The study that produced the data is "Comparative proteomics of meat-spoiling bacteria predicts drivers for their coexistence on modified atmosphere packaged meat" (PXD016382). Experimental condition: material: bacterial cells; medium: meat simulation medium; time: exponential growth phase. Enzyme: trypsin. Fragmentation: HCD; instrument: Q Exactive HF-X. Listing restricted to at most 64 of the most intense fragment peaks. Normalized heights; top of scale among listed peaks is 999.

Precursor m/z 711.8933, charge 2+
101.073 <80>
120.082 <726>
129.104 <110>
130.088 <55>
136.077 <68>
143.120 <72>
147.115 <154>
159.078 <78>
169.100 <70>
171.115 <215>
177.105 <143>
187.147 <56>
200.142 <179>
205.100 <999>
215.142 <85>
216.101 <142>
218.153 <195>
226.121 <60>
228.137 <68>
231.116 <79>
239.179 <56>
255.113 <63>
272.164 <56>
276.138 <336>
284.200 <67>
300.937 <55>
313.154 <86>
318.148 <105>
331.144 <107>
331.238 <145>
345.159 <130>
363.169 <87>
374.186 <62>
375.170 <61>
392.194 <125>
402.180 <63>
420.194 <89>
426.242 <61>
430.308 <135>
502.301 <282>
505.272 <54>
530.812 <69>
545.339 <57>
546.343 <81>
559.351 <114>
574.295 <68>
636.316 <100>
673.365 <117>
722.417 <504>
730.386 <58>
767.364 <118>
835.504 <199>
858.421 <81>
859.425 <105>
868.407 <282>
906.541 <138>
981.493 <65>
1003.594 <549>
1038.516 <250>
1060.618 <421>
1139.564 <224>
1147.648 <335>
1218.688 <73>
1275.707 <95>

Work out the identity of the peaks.
147.115	y_1
218.153	y_2
331.238	y_3
430.308	y_4
559.351	y_5
722.417	y_6
835.504	y_7
906.541	y_8
1003.594	y_9
502.301	y_9^2
1060.618	y_10
530.812	y_10^2
1147.648	y_11
1218.688	y_12
1275.707	y_13
205.100	b_2
276.138	b_3
363.169	b_4
420.194	b_5
129.104	y_1-18
130.088	y_1-17
200.142	y_2-18
345.159	b_4-18
402.180	b_5-18
177.105	a_2
159.078	internal-AS
169.100	internal-PA
216.101	internal-GAS
226.121	internal-GPA
313.154	internal-ASGP
505.272	internal-IYEV
574.295	internal-PAIYE
673.365	internal-PAIYEV
120.082	immonium F
136.077	immonium Y

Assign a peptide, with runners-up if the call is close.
{"FGASGPAIYEVLAK": "99%"}
Likely co-fragmented peptide: VALTGLTMAENFR, 2+, precursor 711.88. Ions: b_2 171.115, b_3 284.200, y_5 636.316, y_6 767.364, y_7 868.407, y_8 981.493, y_9 1038.516, y_10 1139.564